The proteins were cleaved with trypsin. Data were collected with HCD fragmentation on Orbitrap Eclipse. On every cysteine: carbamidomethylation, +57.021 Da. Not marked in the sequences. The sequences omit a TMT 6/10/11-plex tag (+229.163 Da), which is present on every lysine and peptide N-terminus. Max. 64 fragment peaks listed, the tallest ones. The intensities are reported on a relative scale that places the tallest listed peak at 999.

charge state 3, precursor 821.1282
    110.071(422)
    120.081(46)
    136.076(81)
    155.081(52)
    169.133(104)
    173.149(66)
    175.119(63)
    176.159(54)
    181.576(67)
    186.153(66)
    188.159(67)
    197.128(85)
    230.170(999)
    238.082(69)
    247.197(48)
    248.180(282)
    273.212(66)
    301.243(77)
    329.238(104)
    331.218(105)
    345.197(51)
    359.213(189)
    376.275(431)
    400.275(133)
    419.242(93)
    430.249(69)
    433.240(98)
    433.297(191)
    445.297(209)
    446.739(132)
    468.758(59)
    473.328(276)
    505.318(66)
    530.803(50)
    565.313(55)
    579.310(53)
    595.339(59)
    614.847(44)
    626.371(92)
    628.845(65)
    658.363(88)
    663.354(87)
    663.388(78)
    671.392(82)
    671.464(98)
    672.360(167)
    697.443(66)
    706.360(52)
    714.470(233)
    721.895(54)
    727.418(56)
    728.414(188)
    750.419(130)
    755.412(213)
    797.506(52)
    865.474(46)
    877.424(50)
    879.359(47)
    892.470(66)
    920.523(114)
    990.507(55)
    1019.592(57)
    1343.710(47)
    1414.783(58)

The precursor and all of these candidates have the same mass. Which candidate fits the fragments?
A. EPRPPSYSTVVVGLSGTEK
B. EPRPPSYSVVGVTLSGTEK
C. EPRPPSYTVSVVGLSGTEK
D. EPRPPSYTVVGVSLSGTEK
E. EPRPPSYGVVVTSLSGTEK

EPRPPSYTVSVVGLSGTEK, listed as C. Per candidate, the matched b and y ions number 10 for A, 5 for B, 12 for C, 7 for D and 5 for E.

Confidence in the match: 99%
Fragment annotation:
| m/z | ion |
|---|---|
| 230.170 | whole tag |
| 376.275 | y1 |
| 359.213 | b1 |
| 672.360 | b10^2 |
| 750.419 | y5 |
| 920.523 | y7 |
| 331.218 | a1 |
| 663.354 | b10-H2O^2 |
| 136.076 | imm. Y |
| 663.388 | y4 |
| 505.318 | y2 |
| 628.845 | b9^2 |
| 595.339 | b3-NH3 |
| 1019.592 | y8 |
| 721.895 | b11^2 |
| 579.310 | b8^2 |
| 1343.710 | b10 |